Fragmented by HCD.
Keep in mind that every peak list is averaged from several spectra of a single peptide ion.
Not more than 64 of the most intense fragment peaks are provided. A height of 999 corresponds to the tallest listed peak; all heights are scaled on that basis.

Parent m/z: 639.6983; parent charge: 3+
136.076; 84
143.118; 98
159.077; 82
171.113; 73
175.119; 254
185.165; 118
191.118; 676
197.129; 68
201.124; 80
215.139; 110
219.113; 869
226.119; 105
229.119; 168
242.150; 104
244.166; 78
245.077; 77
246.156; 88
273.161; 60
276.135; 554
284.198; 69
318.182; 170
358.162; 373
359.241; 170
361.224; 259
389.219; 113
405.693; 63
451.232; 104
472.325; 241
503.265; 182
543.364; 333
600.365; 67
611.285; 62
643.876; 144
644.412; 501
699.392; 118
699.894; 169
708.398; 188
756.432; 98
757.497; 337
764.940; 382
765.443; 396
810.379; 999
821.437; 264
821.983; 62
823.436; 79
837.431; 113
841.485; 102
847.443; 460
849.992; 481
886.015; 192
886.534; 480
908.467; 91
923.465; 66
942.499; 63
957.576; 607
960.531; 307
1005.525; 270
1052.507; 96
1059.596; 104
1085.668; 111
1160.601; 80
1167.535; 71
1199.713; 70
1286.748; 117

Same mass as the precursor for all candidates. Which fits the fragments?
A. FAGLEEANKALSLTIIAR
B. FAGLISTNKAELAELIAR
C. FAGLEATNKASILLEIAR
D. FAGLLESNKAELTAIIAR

D

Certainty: firm, 99%
Assigned peaks: {"175.119": "y1", "246.156": "y2", "359.241": "y3", "472.325": "y4", "543.364": "y5", "644.412": "y6", "757.497": "y7", "886.534": "y8", "957.576": "y9", "1085.668": "y10", "1199.713": "y11", "600.365": "y11++", "1286.748": "y12", "643.876": "y12++", "708.398": "y13++", "764.940": "y14++", "849.992": "y16++", "219.113": "b2", "276.135": "b3", "389.219": "b4", "1160.601": "b11", "699.392": "y13-H2O++", "756.432": "y14-NH3++", "841.485": "y16-NH3++", "942.499": "b9-H2O", "191.118": "a2", "361.224": "a4", "143.118": "int GL-CO", "171.113": "int GL", "197.129": "int LT-H2O", "215.139": "int LT", "242.150": "int AGL", "284.198": "int GLL", "699.894": "y13-H2O++ isotope", "765.443": "y14++ isotope"}